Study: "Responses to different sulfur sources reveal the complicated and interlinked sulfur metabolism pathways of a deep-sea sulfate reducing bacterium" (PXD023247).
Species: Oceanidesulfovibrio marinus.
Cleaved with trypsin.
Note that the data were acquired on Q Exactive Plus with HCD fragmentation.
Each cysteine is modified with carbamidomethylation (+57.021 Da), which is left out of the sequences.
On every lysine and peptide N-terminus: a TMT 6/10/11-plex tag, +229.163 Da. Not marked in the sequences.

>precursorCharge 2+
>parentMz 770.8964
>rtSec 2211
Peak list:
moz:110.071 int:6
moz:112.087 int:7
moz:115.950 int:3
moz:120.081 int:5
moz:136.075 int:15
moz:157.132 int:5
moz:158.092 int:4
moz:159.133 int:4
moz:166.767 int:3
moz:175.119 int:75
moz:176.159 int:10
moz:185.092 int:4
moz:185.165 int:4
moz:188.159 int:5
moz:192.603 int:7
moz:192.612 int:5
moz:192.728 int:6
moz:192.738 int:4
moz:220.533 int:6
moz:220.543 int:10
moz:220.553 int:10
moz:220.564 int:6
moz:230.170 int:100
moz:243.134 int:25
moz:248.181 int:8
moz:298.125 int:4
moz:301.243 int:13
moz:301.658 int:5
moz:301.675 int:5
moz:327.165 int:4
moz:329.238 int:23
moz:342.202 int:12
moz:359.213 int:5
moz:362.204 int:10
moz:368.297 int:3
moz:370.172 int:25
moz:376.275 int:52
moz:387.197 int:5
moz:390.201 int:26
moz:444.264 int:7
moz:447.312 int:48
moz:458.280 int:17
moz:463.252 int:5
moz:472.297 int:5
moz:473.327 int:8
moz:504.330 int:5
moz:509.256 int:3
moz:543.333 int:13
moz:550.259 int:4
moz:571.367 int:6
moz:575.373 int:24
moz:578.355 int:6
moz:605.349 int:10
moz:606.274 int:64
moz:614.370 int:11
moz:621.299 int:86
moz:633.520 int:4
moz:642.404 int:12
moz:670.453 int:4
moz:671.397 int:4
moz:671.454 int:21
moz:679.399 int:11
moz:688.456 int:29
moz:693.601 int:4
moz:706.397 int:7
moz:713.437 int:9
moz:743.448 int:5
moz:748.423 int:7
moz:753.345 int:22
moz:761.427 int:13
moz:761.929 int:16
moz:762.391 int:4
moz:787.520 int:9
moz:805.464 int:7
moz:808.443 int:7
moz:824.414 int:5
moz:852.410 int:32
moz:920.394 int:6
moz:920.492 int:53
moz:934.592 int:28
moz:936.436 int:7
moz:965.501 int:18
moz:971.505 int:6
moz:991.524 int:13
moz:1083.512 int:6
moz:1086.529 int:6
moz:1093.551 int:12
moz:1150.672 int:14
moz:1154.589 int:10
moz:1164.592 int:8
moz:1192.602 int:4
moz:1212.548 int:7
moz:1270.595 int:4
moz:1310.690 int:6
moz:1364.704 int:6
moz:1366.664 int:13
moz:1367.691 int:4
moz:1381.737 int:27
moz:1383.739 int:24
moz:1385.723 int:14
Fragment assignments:
175.12 y(1)+ +R
387.20 y(3)+ +PD
550.26 y(4)+ +Y
621.30 y(5)+ +A
936.44 y(8)+ +TVD
1083.51 y(9)+ +F
1212.55 y(10)+ +E
329.24 b(1)+ +V
458.28 b(2)+ +E
605.35 b(3)+ +F
706.40 b(4)+ +T
805.46 b(5)+ +V
920.49 b(6)+ +D
991.52 b(7)+ +A
1154.59 b(8)+ +Y
1366.66 b(10)+ +PD
158.09 y(1)-NH3+
370.17 y(3)-NH3+
301.24 a(1)+
112.09 Imm-R-NH3
120.08 Imm-F
136.08 Imm-Y
230.17 tag ion
Ranking:
- VEFTVDAYPDR [99%]
Modified residues: only the fixed ones; Monoisotopic mass: 1539.7772 Da; Error: +0.7 ppm; Neutral mass: 1539.778 Da; Stretches of unproven order: P9-D10